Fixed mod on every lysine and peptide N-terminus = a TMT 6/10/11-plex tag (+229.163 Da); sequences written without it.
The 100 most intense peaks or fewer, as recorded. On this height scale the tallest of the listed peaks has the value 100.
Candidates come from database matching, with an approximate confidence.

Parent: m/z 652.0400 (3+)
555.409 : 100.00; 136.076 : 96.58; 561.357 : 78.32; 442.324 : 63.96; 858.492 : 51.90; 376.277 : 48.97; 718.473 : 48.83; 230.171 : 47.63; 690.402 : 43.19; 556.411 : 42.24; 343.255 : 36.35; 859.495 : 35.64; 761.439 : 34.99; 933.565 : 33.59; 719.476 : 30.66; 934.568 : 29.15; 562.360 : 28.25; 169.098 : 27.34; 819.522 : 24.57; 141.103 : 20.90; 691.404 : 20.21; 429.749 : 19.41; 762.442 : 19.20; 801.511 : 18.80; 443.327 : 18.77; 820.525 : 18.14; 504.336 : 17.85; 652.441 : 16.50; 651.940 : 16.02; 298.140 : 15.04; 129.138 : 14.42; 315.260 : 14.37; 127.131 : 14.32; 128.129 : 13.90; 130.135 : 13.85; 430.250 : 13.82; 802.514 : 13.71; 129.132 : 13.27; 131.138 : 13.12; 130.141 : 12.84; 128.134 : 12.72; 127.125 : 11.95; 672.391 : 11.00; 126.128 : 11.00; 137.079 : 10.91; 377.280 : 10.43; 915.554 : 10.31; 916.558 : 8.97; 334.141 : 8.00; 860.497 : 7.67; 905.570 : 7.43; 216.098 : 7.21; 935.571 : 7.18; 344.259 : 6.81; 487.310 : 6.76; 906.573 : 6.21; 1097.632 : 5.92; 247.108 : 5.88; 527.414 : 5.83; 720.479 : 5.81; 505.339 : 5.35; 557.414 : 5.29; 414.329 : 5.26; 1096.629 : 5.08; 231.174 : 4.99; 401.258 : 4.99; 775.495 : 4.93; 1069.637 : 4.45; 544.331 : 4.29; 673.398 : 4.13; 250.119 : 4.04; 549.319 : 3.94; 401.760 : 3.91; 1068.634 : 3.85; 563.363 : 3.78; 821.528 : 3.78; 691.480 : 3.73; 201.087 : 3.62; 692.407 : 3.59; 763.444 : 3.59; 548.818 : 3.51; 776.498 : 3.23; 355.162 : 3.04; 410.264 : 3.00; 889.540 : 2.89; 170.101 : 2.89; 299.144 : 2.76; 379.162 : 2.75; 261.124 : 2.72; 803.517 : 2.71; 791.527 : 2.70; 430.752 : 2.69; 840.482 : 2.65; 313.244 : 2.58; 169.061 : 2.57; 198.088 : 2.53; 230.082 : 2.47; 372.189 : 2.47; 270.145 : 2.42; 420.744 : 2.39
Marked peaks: 376.277 is y1 +K; 504.336 is y2 +Q; 561.357 is y3 +G; 690.402 is y4 +E; 761.439 is y5 +A; 858.492 is y6 +P; 429.749 is y6^2; 343.255 is b1 +I; 442.324 is b2 +V; 555.409 is b3 +L; 718.473 is b4 +Y; 819.522 is b5 +T; 933.565 is b6 +N; 1096.629 is b7 +Y; 487.310 is y2-NH3; 544.331 is y3-NH3; 672.391 is y4-H2O; 840.482 is y6-H2O; 420.744 is y6-H2O^2; 801.511 is b5-H2O; 915.554 is b6-H2O; 315.260 is a1; 414.329 is a2; 527.414 is a3; 791.527 is a5; 905.570 is a6; 1068.634 is a7; 141.103 is PA-CO internal; 169.098 is PA internal; 198.088 is TN-H2O internal; 201.087 is AE internal; 216.098 is TN internal; 261.124 is YP internal; 298.140 is PAE internal; 355.162 is PAEG internal; 379.162 is YTN internal; 136.076 is imm. Y; 230.171 is whole tag; 126.128 is reporter ion; 127.125 is reporter ion; 127.131 is reporter ion; 128.129 is reporter ion; 128.134 is reporter ion; 129.132 is reporter ion; 129.138 is reporter ion; 130.135 is reporter ion; 130.141 is reporter ion; 131.138 is reporter ion; 137.079 is imm. Y+i; 170.101 is PA internal+i; 231.174 is whole tag+i; 299.144 is PAE internal+i; 344.259 is b1+i; 377.280 is y1+i; 430.250 is y6^2+i; 430.752 is y6^2+2i; 443.327 is b2+i; 505.339 is y2+i; 556.411 is b3+i; 557.414 is b3+2i; 562.360 is y3+i; 563.363 is y3+2i; 673.398 is y4-H2O+i; 691.404 is y4+i; 692.407 is y4+2i; 719.476 is b4+i; 720.479 is b4+2i; 762.442 is y5+i; 763.444 is y5+2i; 802.514 is b5-H2O+i; 803.517 is b5-H2O+2i; 820.525 is b5+i; 821.528 is b5+2i; 859.495 is y6+i; 860.497 is y6+2i; 906.573 is a6+i; 916.558 is b6-H2O+i; 934.568 is b6+i; 935.571 is b6+2i; 1069.637 is a7+i; 1097.632 is b7+i
Peptide call: IVLYTNYPAEGQK 99%
Modifications: only the fixed ones; Formula: C85[13C]8H146N18[15N]2O25; Mass error: +0.2 ppm; Matched intensity: 94%; Precursor neutral mass: 1953.098 Da

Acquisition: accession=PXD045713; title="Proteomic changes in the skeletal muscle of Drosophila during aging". Species sampled: Drosophila melanogaster. Recorded for this sample: run type: fraction series; strain: w1118; material: thorax (skeletal muscle), male; mixed conditions: age 1 week and 8 weeks; fraction: 9. Protein digestion was performed with trypsin. Acquisition details: instrument Orbitrap Fusion, fragmentation HCD.